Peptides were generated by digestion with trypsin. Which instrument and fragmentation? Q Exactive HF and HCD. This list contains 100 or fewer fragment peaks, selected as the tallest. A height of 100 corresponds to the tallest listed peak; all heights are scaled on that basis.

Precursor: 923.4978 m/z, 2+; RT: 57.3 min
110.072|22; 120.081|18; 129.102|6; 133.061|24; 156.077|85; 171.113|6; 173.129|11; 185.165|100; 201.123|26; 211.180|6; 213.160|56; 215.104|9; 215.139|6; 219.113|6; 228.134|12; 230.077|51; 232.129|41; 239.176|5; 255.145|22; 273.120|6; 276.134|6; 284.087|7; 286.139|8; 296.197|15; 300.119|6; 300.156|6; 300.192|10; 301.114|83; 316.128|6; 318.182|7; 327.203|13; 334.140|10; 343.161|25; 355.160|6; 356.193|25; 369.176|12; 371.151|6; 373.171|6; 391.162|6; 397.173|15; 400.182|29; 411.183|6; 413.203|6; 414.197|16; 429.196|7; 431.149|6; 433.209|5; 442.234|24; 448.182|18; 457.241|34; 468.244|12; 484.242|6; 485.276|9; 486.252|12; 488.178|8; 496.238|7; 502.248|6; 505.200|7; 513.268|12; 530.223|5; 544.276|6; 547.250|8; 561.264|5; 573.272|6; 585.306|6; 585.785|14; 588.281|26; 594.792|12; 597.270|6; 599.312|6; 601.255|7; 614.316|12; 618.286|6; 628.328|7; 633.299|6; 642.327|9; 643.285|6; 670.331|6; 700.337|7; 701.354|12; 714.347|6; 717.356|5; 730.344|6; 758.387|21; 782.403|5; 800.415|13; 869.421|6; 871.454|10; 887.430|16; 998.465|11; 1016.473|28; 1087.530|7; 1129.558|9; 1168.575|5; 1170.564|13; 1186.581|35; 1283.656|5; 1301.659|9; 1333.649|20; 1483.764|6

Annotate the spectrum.
- y1 +N, 133.06
- y2 +V, 232.13
- b3 +DKE, 373.17
- b4 +I, 486.25
- b5 +Q, 614.32
- b6 +S, 701.35
- b7 +V, 800.42
- b8 +A, 871.45
- b10 +SE, 1087.53
- b11(2+) +T, 594.79
- b12 +L, 1301.66
- y2-NH3, 215.10
- y3-H2O, 327.20
- b3-H2O, 355.16
- b4-H2O, 468.24
- b7-H2O, 782.40
- b11-H2O, 1170.56
- b11-H2O(2+), 585.79
- b12-H2O, 1283.66
- b12-H2O(2+), 642.33
- b14-H2O, 1483.76

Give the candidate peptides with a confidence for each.
DKEIQSVASETLISIVN [confident]

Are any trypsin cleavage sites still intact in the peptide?
1: after K2.

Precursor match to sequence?
Error in ppm: +4.3 (calculated m/z 923.4938).

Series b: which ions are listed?
b3, b4, b5, b6, b7, b8, b10, b11 and b12.

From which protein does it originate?
Elongation factor 3A (YEF3, P16521), residues 103 to 119.